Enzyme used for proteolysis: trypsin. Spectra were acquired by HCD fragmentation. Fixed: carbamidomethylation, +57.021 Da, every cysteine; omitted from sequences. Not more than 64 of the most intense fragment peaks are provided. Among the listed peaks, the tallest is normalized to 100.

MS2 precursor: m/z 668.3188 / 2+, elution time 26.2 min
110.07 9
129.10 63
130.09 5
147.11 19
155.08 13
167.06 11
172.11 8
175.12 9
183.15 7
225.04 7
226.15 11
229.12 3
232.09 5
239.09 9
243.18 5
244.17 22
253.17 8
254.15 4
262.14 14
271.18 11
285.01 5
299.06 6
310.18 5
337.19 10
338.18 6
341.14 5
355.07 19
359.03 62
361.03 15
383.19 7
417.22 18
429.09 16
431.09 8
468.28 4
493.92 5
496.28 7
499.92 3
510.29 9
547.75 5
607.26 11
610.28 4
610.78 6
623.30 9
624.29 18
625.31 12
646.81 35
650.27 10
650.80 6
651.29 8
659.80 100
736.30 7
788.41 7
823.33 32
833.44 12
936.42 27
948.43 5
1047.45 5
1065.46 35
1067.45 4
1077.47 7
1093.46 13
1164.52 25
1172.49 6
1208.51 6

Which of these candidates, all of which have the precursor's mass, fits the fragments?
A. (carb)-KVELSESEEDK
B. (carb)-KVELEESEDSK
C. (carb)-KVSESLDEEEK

Choose A, (carb)-KVELSESEEDK. For the b and y ions, the match counts are 10 for A, 7 for B and 5 for C.

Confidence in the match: very high
Identified fragments:
- prec-NH3++, 659.80
- y1-H2O, 129.10
- y9, 1065.46
- y7, 823.33
- y8, 936.42
- y10, 1164.52
- y1, 147.11
- y2, 262.14
- b2, 271.18
- y5, 607.26
- b2-H2O, 253.17
- b1, 172.11
- b3-NH3, 383.19
- y6, 736.30
- b4-NH3, 496.28
- b10-NH3, 1172.49
- a2, 243.18
- y9-H2O, 1047.45
- y1-NH3, 130.09
- b2-NH3, 254.15